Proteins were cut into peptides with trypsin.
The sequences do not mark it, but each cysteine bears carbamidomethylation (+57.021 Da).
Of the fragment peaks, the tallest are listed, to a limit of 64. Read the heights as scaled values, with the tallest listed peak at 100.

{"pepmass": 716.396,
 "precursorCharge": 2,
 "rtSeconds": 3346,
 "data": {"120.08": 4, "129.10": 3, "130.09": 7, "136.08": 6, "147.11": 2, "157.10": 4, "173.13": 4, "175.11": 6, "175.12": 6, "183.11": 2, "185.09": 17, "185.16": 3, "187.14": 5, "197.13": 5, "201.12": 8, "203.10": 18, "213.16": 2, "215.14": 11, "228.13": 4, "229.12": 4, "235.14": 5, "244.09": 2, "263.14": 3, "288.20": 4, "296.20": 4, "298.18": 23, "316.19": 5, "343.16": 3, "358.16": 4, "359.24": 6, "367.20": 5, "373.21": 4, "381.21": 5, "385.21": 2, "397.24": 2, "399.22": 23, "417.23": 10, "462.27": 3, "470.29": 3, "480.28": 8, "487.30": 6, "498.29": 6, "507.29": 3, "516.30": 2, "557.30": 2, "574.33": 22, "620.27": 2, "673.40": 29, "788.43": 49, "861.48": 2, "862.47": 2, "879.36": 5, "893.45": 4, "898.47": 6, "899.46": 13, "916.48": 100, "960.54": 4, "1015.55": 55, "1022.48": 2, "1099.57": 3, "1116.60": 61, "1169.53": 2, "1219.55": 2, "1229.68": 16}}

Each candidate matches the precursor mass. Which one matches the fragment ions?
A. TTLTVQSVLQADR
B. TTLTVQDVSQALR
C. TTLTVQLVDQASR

B, sequence TTLTVQDVSQALR. The b and y ion matches total 9 for A, 14 for B and 9 for C.

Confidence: 0.99
Peak assignments: [(173.13, "internal-TV-28"), (175.11, "a2"), (183.11, "internal-TV-18"), (185.09, "b2-18"), (187.14, "internal-TL-28"), (197.13, "internal-TL-18"), (201.12, "internal-TV"), (203.10, "b2"), (215.14, "internal-TL"), (228.13, "internal-VQ"), (244.09, "internal-QD"), (288.20, "y2"), (298.18, "b3-18"), (316.19, "b3"), (343.16, "internal-VQD"), (359.24, "y3"), (399.22, "b4-18"), (417.23, "b4"), (487.30, "y4"), (498.29, "b5-18"), (516.30, "b5"), (574.33, "y5"), (673.40, "y6"), (788.43, "y7"), (898.47, "y8-18"), (899.46, "y8-17"), (916.48, "y8"), (1015.55, "y9"), (1099.57, "y10-17"), (1116.60, "y10"), (1229.68, "y11")]